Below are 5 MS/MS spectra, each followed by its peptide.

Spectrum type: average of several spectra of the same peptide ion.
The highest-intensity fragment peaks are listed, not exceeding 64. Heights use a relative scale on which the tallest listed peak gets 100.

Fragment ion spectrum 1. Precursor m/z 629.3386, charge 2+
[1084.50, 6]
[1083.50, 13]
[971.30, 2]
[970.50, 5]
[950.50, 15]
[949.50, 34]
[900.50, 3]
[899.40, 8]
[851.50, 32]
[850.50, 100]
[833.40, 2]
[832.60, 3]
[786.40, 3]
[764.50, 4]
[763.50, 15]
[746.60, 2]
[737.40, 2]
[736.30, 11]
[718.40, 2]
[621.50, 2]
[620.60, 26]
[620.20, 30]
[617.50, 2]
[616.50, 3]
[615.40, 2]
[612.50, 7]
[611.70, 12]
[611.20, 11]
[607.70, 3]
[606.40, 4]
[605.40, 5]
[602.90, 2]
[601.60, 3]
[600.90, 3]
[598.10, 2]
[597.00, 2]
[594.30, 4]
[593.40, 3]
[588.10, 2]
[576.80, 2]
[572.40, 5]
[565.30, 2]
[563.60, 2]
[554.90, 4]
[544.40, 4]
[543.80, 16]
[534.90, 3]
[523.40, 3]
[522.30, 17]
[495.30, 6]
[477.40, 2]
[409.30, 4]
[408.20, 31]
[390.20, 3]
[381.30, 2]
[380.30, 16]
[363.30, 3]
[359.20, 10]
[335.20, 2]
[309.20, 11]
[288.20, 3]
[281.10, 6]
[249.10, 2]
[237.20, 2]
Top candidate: GGGHVSQIYAIR, very strong
Annotation:
[1084.50, 6] = b_11 iso1
[1083.50, 13] = b_11
[971.30, 2] = ?
[970.50, 5] = b_10
[950.50, 15] = y_8 iso1
[949.50, 34] = y_8
[900.50, 3] = b_9 iso1
[899.40, 8] = b_9
[851.50, 32] = y_7 iso1
[850.50, 100] = y_7
[833.40, 2] = ?
[832.60, 3] = ?
[786.40, 3] = ?
[764.50, 4] = y_6 iso1
[763.50, 15] = y_6
[746.60, 2] = ?
[737.40, 2] = b_8 iso1
[736.30, 11] = b_8
[718.40, 2] = b_8-H2O
[621.50, 2] = ?
[620.60, 26] = ?
[620.20, 30] = p-H2O²⁺
[617.50, 2] = ?
[616.50, 3] = ?
[615.40, 2] = ?
[612.50, 7] = ?
[611.70, 12] = ?
[611.20, 11] = ?
[607.70, 3] = ?
[606.40, 4] = ?
[605.40, 5] = ?
[602.90, 2] = ?
[601.60, 3] = ?
[600.90, 3] = y_11²⁺
[598.10, 2] = ?
[597.00, 2] = ?
[594.30, 4] = ?
[593.40, 3] = ?
[588.10, 2] = ?
[576.80, 2] = ?
[572.40, 5] = y_10²⁺
[565.30, 2] = ?
[563.60, 2] = ?
[554.90, 4] = ?
[544.40, 4] = ?
[543.80, 16] = y_9²⁺
[534.90, 3] = ?
[523.40, 3] = y_4 iso1
[522.30, 17] = y_4
[495.30, 6] = b_6
[477.40, 2] = ?
[409.30, 4] = b_5 iso1
[408.20, 31] = b_5
[390.20, 3] = b_5-H2O
[381.30, 2] = ?
[380.30, 16] = a_5
[363.30, 3] = ?
[359.20, 10] = y_3
[335.20, 2] = ?
[309.20, 11] = b_4
[288.20, 3] = y_2
[281.10, 6] = a_4
[249.10, 2] = ?
[237.20, 2] = ?

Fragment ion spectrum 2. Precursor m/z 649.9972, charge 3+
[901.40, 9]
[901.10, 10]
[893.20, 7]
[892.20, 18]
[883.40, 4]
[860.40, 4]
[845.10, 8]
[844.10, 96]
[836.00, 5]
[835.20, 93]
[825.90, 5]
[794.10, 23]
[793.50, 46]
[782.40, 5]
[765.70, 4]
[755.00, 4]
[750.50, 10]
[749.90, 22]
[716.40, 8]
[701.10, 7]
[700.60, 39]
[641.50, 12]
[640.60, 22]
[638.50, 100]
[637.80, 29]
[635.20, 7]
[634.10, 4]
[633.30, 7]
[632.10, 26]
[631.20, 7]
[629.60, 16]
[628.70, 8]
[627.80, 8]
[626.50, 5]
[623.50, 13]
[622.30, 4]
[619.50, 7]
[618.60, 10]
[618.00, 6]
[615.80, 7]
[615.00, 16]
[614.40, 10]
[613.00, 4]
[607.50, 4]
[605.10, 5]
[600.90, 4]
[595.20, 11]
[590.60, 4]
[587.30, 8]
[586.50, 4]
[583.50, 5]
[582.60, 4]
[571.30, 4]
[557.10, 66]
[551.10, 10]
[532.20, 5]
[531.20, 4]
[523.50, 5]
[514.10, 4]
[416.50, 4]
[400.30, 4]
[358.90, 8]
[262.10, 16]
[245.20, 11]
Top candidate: FNTSVLLQVDDGSGDRPK, very strong
Annotation:
[901.40, 9] = ?
[901.10, 10] = y_17²⁺
[893.20, 7] = ?
[892.20, 18] = ?
[883.40, 4] = ?
[860.40, 4] = ?
[845.10, 8] = ?
[844.10, 96] = y_16²⁺
[836.00, 5] = ?
[835.20, 93] = ?
[825.90, 5] = ?
[794.10, 23] = ?
[793.50, 46] = y_15²⁺
[782.40, 5] = ?
[765.70, 4] = ?
[755.00, 4] = ?
[750.50, 10] = ?
[749.90, 22] = y_14²⁺
[716.40, 8] = y_7
[701.10, 7] = ?
[700.60, 39] = y_13²⁺
[641.50, 12] = ?
[640.60, 22] = ?
[638.50, 100] = ?
[637.80, 29] = ?
[635.20, 7] = ?
[634.10, 4] = ?
[633.30, 7] = ?
[632.10, 26] = ?
[631.20, 7] = ?
[629.60, 16] = ?
[628.70, 8] = ?
[627.80, 8] = ?
[626.50, 5] = ?
[623.50, 13] = ?
[622.30, 4] = ?
[619.50, 7] = ?
[618.60, 10] = ?
[618.00, 6] = ?
[615.80, 7] = ?
[615.00, 16] = ?
[614.40, 10] = ?
[613.00, 4] = ?
[607.50, 4] = ?
[605.10, 5] = ?
[600.90, 4] = ?
[595.20, 11] = ?
[590.60, 4] = ?
[587.30, 8] = y_11²⁺
[586.50, 4] = ?
[583.50, 5] = ?
[582.60, 4] = ?
[571.30, 4] = ?
[557.10, 66] = ?
[551.10, 10] = ?
[532.20, 5] = b_5-NH3
[531.20, 4] = ?
[523.50, 5] = ?
[514.10, 4] = ?
[416.50, 4] = ?
[400.30, 4] = y_3
[358.90, 8] = y_7²⁺
[262.10, 16] = b_2
[245.20, 11] = b_2-NH3

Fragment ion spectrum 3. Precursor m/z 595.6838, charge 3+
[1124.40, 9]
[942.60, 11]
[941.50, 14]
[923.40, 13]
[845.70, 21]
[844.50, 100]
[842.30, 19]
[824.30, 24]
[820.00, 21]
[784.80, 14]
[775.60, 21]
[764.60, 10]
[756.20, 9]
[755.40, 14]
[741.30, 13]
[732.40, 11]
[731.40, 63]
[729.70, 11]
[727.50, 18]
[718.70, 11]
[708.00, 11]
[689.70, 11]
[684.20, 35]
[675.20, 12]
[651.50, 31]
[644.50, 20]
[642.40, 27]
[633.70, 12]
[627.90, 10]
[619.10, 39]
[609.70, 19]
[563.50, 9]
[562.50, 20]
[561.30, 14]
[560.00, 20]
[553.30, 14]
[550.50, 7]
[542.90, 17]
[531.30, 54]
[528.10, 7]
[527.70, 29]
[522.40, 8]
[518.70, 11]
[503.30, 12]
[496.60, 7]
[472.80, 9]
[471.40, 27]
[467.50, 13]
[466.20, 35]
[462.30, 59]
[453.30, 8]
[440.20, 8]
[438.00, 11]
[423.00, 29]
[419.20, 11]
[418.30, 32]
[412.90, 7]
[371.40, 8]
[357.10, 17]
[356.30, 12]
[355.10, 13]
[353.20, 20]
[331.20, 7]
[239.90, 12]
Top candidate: EQLIEQTVISLISIAK, very strong
Annotation:
[1124.40, 9] = ?
[942.60, 11] = ?
[941.50, 14] = b_8
[923.40, 13] = ?
[845.70, 21] = ?
[844.50, 100] = y_8
[842.30, 19] = b_7
[824.30, 24] = b_7-H2O
[820.00, 21] = ?
[784.80, 14] = b_14²⁺
[775.60, 21] = b_14-H2O²⁺
[764.60, 10] = y_14²⁺
[756.20, 9] = ?
[755.40, 14] = ?
[741.30, 13] = b_6
[732.40, 11] = y_7 iso1
[731.40, 63] = y_7
[729.70, 11] = ?
[727.50, 18] = ?
[718.70, 11] = ?
[708.00, 11] = y_13²⁺
[689.70, 11] = ?
[684.20, 35] = b_12²⁺
[675.20, 12] = ?
[651.50, 31] = y_12²⁺
[644.50, 20] = y_6
[642.40, 27] = ?
[633.70, 12] = ?
[627.90, 10] = b_11²⁺
[619.10, 39] = b_11-H2O²⁺
[609.70, 19] = ?
[563.50, 9] = ?
[562.50, 20] = b_10-H2O²⁺
[561.30, 14] = ?
[560.00, 20] = ?
[553.30, 14] = ?
[550.50, 7] = ?
[542.90, 17] = ?
[531.30, 54] = y_5
[528.10, 7] = ?
[527.70, 29] = b_9²⁺
[522.40, 8] = ?
[518.70, 11] = ?
[503.30, 12] = ?
[496.60, 7] = ?
[472.80, 9] = y_9²⁺
[471.40, 27] = b_8²⁺
[467.50, 13] = ?
[466.20, 35] = b_4-H2O
[462.30, 59] = b_8-H2O²⁺
[453.30, 8] = ?
[440.20, 8] = ?
[438.00, 11] = ?
[423.00, 29] = y_8²⁺
[419.20, 11] = y_4 iso1
[418.30, 32] = y_4
[412.90, 7] = ?
[371.40, 8] = ?
[357.10, 17] = ?
[356.30, 12] = ?
[355.10, 13] = ?
[353.20, 20] = b_3-H2O
[331.20, 7] = y_3
[239.90, 12] = ?

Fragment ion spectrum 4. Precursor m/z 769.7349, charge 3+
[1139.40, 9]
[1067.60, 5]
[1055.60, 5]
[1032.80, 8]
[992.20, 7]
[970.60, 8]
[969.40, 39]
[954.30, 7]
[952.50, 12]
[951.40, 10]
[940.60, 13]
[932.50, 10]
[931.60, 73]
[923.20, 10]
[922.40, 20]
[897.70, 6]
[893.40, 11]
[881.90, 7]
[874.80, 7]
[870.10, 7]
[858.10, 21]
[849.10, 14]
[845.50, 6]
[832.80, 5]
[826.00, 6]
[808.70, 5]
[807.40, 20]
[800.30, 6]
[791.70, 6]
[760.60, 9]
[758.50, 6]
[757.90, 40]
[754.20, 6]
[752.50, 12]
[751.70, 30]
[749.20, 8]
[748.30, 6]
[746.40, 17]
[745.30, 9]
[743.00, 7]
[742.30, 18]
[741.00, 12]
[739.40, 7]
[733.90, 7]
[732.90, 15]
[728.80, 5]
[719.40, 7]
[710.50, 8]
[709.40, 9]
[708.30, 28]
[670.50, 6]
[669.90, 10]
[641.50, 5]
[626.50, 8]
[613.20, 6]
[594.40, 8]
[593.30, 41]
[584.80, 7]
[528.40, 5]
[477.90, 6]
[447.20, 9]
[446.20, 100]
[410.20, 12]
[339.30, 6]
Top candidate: ELNASELLVGLLTM[+15.9949]VDFPSSR, very strong
Annotation:
[1139.40, 9] = ?
[1067.60, 5] = ?
[1055.60, 5] = y_9
[1032.80, 8] = ?
[992.20, 7] = ?
[970.60, 8] = b_9 iso1
[969.40, 39] = b_9
[954.30, 7] = y_8
[952.50, 12] = b_9-NH3
[951.40, 10] = b_9-H2O
[940.60, 13] = y_17²⁺
[932.50, 10] = ?
[931.60, 73] = b_17²⁺
[923.20, 10] = ?
[922.40, 20] = ?
[897.70, 6] = ?
[893.40, 11] = ?
[881.90, 7] = ?
[874.80, 7] = ?
[870.10, 7] = ?
[858.10, 21] = b_16²⁺
[849.10, 14] = b_16-H2O²⁺
[845.50, 6] = ?
[832.80, 5] = ?
[826.00, 6] = ?
[808.70, 5] = ?
[807.40, 20] = y_7
[800.30, 6] = ?
[791.70, 6] = ?
[760.60, 9] = ?
[758.50, 6] = ?
[757.90, 40] = ?
[754.20, 6] = ?
[752.50, 12] = ?
[751.70, 30] = ?
[749.20, 8] = ?
[748.30, 6] = ?
[746.40, 17] = ?
[745.30, 9] = ?
[743.00, 7] = ?
[742.30, 18] = ?
[741.00, 12] = ?
[739.40, 7] = b_7-H2O
[733.90, 7] = ?
[732.90, 15] = ?
[728.80, 5] = ?
[719.40, 7] = y_13²⁺
[710.50, 8] = ?
[709.40, 9] = y_6 iso1
[708.30, 28] = y_6
[670.50, 6] = ?
[669.90, 10] = y_12²⁺
[641.50, 5] = y_11²⁺
[626.50, 8] = ?
[613.20, 6] = ?
[594.40, 8] = y_5 iso1
[593.30, 41] = y_5
[584.80, 7] = y_10²⁺
[528.40, 5] = y_9²⁺
[477.90, 6] = ?
[447.20, 9] = y_4 iso1
[446.20, 100] = y_4
[410.20, 12] = b_4-H2O
[339.30, 6] = ?

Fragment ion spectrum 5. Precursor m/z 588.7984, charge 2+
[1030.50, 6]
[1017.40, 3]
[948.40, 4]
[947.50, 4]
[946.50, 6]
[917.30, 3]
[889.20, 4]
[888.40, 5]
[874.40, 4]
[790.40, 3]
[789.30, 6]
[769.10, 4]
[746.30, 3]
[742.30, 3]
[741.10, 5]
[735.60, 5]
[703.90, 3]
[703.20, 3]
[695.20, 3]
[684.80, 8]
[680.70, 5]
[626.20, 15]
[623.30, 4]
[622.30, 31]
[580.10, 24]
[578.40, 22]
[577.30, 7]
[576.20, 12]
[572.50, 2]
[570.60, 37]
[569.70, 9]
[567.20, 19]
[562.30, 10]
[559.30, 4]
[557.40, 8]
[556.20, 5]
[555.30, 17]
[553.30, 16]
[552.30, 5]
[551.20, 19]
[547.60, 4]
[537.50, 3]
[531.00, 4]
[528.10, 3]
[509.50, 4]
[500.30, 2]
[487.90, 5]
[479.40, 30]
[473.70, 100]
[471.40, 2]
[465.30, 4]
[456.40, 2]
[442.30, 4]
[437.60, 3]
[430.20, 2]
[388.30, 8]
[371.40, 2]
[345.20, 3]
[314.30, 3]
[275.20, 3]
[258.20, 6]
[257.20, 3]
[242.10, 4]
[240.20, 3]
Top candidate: DDPNLAYQLK, very strong
Annotation:
[1030.50, 6] = b_9
[1017.40, 3] = ?
[948.40, 4] = ?
[947.50, 4] = y_8 iso1
[946.50, 6] = y_8
[917.30, 3] = b_8
[889.20, 4] = ?
[888.40, 5] = ?
[874.40, 4] = ?
[790.40, 3] = b_7 iso1
[789.30, 6] = b_7
[769.10, 4] = ?
[746.30, 3] = ?
[742.30, 3] = ?
[741.10, 5] = ?
[735.60, 5] = ?
[703.90, 3] = ?
[703.20, 3] = ?
[695.20, 3] = ?
[684.80, 8] = ?
[680.70, 5] = ?
[626.20, 15] = b_6
[623.30, 4] = y_5 iso1
[622.30, 31] = y_5
[580.10, 24] = p-H2O²⁺
[578.40, 22] = ?
[577.30, 7] = ?
[576.20, 12] = ?
[572.50, 2] = ?
[570.60, 37] = ?
[569.70, 9] = ?
[567.20, 19] = ?
[562.30, 10] = ?
[559.30, 4] = ?
[557.40, 8] = ?
[556.20, 5] = b_5 iso1
[555.30, 17] = b_5
[553.30, 16] = ?
[552.30, 5] = y_4 iso1
[551.20, 19] = y_4
[547.60, 4] = ?
[537.50, 3] = ?
[531.00, 4] = ?
[528.10, 3] = ?
[509.50, 4] = ?
[500.30, 2] = ?
[487.90, 5] = ?
[479.40, 30] = ?
[473.70, 100] = y_8²⁺
[471.40, 2] = ?
[465.30, 4] = ?
[456.40, 2] = ?
[442.30, 4] = ?
[437.60, 3] = ?
[430.20, 2] = ?
[388.30, 8] = y_3
[371.40, 2] = ?
[345.20, 3] = ?
[314.30, 3] = ?
[275.20, 3] = ?
[258.20, 6] = ?
[257.20, 3] = ?
[242.10, 4] = ?
[240.20, 3] = ?

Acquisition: The material is from Schizosaccharomyces pombe. MS/MS fragmentation: CID. Fragment tolerance: 0.5 m/z.